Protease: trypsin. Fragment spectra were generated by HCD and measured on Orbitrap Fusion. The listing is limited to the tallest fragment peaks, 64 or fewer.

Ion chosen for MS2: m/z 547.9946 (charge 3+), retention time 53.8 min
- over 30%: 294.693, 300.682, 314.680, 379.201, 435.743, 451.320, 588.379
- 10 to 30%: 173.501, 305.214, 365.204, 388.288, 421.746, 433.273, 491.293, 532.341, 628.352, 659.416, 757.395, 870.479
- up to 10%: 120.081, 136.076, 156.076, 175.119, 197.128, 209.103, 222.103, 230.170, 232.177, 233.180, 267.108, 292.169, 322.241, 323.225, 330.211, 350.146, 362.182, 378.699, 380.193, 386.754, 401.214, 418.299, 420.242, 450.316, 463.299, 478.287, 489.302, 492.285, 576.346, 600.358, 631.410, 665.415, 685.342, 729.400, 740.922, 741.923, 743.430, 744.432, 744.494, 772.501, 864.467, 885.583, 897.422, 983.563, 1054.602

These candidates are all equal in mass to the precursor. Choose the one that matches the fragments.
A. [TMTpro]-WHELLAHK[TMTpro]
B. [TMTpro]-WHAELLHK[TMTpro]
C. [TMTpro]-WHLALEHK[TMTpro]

A, [TMTpro]-WHELLAHK[TMTpro].

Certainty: 99%
Interpreted peaks: 209.103 = int AH, 267.108 = int HE, 294.693 = y_2 2+, 305.214 = whole tag, 314.680 = b_2 2+, 330.211 = y_3 2+, 362.182 = int HEL-H2O, 379.201 = b_3 2+, 380.193 = int HEL, 386.754 = y_4 2+, 435.743 = b_4 2+, 451.320 = y_1, 463.299 = a_1, 491.293 = b_1, 492.285 = b_5 2+, 576.346 = y_7 2+, 588.379 = y_2, 600.358 = a_2, 628.352 = b_2, 659.416 = y_3, 729.400 = a_3, 757.395 = b_3, 772.501 = y_4, 870.479 = b_4, 885.583 = y_5, 983.563 = b_5, 1054.602 = b_6